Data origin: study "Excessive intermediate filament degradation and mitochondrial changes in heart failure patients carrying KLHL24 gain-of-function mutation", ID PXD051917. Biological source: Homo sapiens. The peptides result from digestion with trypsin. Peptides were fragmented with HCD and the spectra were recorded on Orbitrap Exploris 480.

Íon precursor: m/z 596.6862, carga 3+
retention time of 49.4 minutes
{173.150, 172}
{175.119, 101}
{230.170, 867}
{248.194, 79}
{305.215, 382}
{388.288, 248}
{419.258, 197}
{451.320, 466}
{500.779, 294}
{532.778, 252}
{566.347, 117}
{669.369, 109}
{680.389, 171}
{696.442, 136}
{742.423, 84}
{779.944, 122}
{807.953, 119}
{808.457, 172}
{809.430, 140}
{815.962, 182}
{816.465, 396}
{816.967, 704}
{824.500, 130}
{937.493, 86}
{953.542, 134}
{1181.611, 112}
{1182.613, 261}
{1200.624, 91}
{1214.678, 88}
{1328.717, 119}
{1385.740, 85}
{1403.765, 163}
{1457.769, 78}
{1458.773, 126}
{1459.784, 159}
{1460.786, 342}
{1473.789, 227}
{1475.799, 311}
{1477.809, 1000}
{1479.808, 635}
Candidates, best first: {"[TMTpro]-NK[TMTpro]QENDK[TMTpro]": "90%"}
Chemical formula: C58[13C]21H133N15[15N]6O24
Precursor error: +0.5 ppm
Matched intensity: 17%
Protein match: Uveal autoantigen with coiled-coil domains and ankyrin repeats (UACA, Q9BZF9)
Residues: 1026-1032
Taxon: Homo sapiens
Neutral mass: 1787.037 Da
Fragment ions: {"305.215": "whole tag", "419.258": "b(1)", "451.320": "y(1)", "566.347": "y(2)", "669.369": "b(6)^2+", "680.389": "y(3)", "809.430": "y(4)", "937.493": "y(5)"}